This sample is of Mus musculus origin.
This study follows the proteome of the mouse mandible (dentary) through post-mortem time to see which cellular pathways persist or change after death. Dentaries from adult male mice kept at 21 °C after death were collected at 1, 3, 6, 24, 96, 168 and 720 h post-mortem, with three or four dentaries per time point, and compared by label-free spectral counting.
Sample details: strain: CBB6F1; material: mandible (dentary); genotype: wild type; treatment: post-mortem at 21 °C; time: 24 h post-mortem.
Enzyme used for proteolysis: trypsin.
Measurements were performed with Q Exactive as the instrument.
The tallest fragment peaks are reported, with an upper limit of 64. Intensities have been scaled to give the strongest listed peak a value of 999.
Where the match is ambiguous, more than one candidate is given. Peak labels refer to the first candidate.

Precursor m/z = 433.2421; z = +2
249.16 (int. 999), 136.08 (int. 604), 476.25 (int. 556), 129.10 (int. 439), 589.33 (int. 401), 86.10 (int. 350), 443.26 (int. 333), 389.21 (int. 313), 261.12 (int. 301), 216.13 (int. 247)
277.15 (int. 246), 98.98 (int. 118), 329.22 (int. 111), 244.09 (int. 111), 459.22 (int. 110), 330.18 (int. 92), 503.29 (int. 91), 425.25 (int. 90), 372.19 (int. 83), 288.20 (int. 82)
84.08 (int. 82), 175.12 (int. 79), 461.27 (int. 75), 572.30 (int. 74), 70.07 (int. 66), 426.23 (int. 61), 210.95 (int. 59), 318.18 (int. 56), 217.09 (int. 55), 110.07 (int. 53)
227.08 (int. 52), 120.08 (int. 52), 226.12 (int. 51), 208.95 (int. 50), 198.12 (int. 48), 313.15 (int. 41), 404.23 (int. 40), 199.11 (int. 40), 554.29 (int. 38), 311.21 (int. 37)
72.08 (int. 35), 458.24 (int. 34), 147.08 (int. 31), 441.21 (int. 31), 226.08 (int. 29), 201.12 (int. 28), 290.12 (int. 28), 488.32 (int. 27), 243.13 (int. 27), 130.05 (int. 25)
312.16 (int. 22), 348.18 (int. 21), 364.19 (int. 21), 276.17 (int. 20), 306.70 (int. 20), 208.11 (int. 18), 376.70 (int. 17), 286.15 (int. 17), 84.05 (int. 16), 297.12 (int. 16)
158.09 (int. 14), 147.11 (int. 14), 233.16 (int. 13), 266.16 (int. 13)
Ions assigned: y1 +Q (147.08), y2 +N (261.12), y3 +K (389.21), y4 +S (476.25), y5 +L (589.33), y6^2 +Y (376.70), b2 +LY (277.15), y1-17 (130.05), y2-17 (244.09), y3-17 (372.19), y4-18 (458.24), y4-17 (459.22), y5-17 (572.30), a2 (249.16), internal SK-18 (198.12), internal LS (201.12), internal SK (216.13), internal LSK-18 (311.21), internal SKN-18 (312.16), internal LSK (329.22), internal SKN (330.18), internal YLS (364.19), internal LSKN (443.26), Imm-Q-17 (84.05), Imm-K-17 (84.08), Imm-L/I (86.10), Imm-Y (136.08)
Best candidate: LYLSKNQ (confident, 99%)
Matched intensity: 72%
Bond coverage: 6 of 6
Protein match: Decorin (Dcn, P28654)
Taxon: Mus musculus
Termini: one end was not made by the enzyme
Order taken from the database: none